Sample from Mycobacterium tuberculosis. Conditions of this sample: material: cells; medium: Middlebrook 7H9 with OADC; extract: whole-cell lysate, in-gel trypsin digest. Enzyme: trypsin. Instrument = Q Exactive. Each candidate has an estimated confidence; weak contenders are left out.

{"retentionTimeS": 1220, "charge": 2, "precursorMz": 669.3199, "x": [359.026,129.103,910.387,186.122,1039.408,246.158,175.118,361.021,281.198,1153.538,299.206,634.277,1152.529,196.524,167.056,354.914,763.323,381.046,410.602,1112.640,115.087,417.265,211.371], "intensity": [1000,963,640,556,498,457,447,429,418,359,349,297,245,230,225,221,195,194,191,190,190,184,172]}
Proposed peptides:
#1 GKLEFESGEEGR (very high, 99%)
Calculated mass: 1336.6259 Da
Precursor error: -0.5 ppm
Explained intensity: 36%
Residues the ladder does not order: G1-K2, S7-G11
Interpreted peaks: 175.118 [y1], 186.122 [b2], 281.198 [b3-H2O], 299.206 [b3], 634.277 [y6], 763.323 [y7], 910.387 [y8], 1152.529 [y10]